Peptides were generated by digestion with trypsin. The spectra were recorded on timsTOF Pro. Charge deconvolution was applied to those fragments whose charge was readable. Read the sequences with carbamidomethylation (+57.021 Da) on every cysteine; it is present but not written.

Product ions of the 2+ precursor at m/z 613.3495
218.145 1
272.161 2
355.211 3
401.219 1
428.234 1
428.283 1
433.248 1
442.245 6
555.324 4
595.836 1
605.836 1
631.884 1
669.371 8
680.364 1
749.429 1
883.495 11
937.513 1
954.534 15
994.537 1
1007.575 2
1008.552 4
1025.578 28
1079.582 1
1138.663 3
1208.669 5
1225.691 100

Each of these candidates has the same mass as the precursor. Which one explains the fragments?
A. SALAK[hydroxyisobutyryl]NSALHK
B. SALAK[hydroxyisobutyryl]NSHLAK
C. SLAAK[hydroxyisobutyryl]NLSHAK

SLAAK[hydroxyisobutyryl]NLSHAK, labeled C. A count of matched b and y ions gives 8 for A, 9 for B and 11 for C.

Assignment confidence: 0.90
What each peak is: 272.16 = b(3), 355.21 = y(3), 433.25 = y(7)-H2O^2+, 442.25 = y(4), 555.32 = y(5), 669.37 = y(6), 883.50 = y(7), 937.51 = y(8)-NH3, 954.53 = y(8), 1007.58 = y(9)-H2O, 1008.55 = b(9), 1025.58 = y(9), 1079.58 = b(10), 1138.66 = y(10), 1225.69 = p